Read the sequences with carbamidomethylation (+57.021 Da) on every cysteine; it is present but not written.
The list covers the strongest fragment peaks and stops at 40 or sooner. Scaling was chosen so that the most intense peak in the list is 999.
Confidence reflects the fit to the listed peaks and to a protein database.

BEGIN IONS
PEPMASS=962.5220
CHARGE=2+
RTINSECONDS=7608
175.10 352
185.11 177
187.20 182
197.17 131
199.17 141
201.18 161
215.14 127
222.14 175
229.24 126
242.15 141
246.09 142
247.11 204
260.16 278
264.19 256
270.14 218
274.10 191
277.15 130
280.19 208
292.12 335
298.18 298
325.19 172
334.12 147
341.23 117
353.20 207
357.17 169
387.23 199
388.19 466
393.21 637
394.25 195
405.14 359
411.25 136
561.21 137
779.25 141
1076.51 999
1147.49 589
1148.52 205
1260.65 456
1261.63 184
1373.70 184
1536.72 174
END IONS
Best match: MKQYLIAPSILSADFAR
P(correct): 0.99
Other contenders: none
Elemental formula: C88H142N22O24S
Explained intensity: 54%
Bonds covered: 10 of 16
Measured neutral mass: 1923.029 Da
Order not shown by the fragments: M1-K2, P8-I10, L11-D14
Ions assigned: y1 +R at 175.10, y2 +A at 246.09, y3 +F at 393.21, y7 at 779.25, y10 +PSI at 1076.51, y11 +A at 1147.49, y12 +I at 1260.65, y13 +L at 1373.70, y14 +Y at 1536.72, b2 +MK at 260.16, b3 +Q at 388.19, y5-H2O at 561.21, b2-H2O at 242.15, y3 13C at 394.25, y11 13C at 1148.52, y12 13C at 1261.63

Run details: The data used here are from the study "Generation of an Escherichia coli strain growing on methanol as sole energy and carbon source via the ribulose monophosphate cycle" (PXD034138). The biological source of the sample is Escherichia coli. Sample conditions: material: cells. Digested with trypsin. These spectra were measured on Orbitrap Fusion Lumos. Fragments were measured at unit resolution, so match them within 0.5 m/z.